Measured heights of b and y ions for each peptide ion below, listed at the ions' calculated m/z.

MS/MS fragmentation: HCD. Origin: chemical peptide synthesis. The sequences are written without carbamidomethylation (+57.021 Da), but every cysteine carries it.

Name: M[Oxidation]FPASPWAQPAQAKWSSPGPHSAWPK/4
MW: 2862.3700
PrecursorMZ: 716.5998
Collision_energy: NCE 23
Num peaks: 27
147.1128 90 y1
244.1656 85 y2
295.1111 270 b2
392.1638 40 b3
463.2010 44 b4
488.7536 87 y9 2+
550.2330 53 b5
588.3140 48 y5
611.3128 127 y17 3+
653.9990 36 y18 3+
759.3617 81 b21 3+
764.3743 31 b14 2+
768.3913 40 y14 2+
772.0554 299 y21 3+
801.0660 160 y22 3+
832.4206 43 y15 2+
857.0960 625 y24 3+
857.4139 999 b15 2+
879.4471 88 y8
906.1188 46 y25 3+
906.4288 57 b25 3+
916.4656 260 y17 2+
980.4948 38 y18 2+
1016.0134 71 y19 2+
1150.5640 42 y11
1157.5795 63 y21 2+
1201.0955 50 y22 2+

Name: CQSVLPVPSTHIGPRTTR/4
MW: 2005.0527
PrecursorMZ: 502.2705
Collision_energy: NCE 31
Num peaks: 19
175.1190 30 y1
276.1666 5 y2
289.0965 43 b2
313.1824 5 y8 3+
376.1285 25 b3
400.7405 8 y7 2+
408.2266 179 y11 3+
469.2700 34 y8 2+
475.1969 73 b4
511.2950 6 y14 3+
519.7938 44 y9 2+
563.3098 139 y10 2+
588.2810 210 b5
611.8362 999 y11 2+
661.3704 32 y12 2+
685.3338 21 b6
687.3896 6 y6
709.8968 49 y13 2+
784.4022 6 b7

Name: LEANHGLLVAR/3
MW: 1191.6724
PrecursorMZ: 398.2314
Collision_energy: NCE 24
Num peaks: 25
173.1159 5 y3 2+
175.1190 32 y1
229.6579 11 y4 2+
243.1339 186 b2
246.1561 49 y2
283.1401 18 b5 2+
311.6508 28 b6 2+
314.1711 6 b3
345.2245 101 y3
368.1928 10 b7 2+
383.2401 223 y7 2+
424.7349 2 b8 2+
428.2140 2 b4
440.2616 99 y8 2+
458.3085 115 y4
475.7802 939 y9 2+
540.3015 999 y10 2+
565.2729 4 b5
571.3926 53 y5
622.2944 29 b6
628.4141 200 y6
735.3784 39 b7
765.4730 40 y7
848.4625 10 b8
879.5159 8 y8

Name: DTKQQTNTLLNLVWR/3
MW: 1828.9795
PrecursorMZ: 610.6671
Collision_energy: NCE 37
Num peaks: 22
175.1190 273 y1
217.0819 99 b2
301.1506 11 b5 2+
345.1768 57 b3
351.6745 14 b6 2+
361.1983 303 y2
408.6960 27 b7 2+
459.2198 166 b8 2+
460.2667 427 y3
473.2354 77 b4
515.7618 13 b9 2+
573.3508 302 y4
601.2940 89 b5
687.3937 984 y5
702.3417 75 b6
800.4777 999 y6
816.3846 53 b7
913.5618 183 y7
917.4323 62 b8
1014.6095 82 y8
1030.5164 27 b9
1128.6523 30 y9